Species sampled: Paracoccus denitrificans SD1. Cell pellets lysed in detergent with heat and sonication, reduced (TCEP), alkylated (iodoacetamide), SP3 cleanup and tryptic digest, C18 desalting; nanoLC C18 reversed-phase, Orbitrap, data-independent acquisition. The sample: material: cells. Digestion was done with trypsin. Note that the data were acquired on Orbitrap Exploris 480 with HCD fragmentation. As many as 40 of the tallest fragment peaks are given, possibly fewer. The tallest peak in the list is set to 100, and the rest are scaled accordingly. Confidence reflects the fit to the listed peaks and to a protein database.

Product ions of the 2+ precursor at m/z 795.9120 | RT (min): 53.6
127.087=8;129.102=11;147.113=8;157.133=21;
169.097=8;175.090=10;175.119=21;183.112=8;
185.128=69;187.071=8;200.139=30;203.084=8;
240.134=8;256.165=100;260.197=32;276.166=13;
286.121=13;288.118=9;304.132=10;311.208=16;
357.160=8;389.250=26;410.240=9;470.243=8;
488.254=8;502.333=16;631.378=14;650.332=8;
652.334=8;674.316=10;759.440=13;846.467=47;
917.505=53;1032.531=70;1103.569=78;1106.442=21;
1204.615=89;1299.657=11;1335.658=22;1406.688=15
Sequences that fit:
* LAAMTADASQEILTR - 99%
Modifications: none | Elemental formula: C66H115N19O24S | Intensity explained: 80% | Species: Paracoccus denitrificans | Measured neutral mass: 1589.809 Da | Stretches of unproven order: L1-A2
Fragment annotation: 157.133 = a(2); 175.090 = internal-AM-CO; 175.119 = y(1); 185.128 = b(2); 187.071 = internal-AD; 203.084 = internal-AM; 256.165 = b(3); 276.166 = y(2); 286.121 = internal-AMT-H2O; 288.118 = internal-TAD; 304.132 = internal-AMT; 389.250 = y(3); 470.243 = b(5)-H2O; 488.254 = b(5); 502.333 = y(4); 631.378 = y(5); 674.316 = b(7); 759.440 = y(6); 846.467 = y(7); 917.505 = y(8); 1032.531 = y(9); 1103.569 = y(10); 1204.615 = y(11); 1335.658 = y(12); 1406.688 = y(13)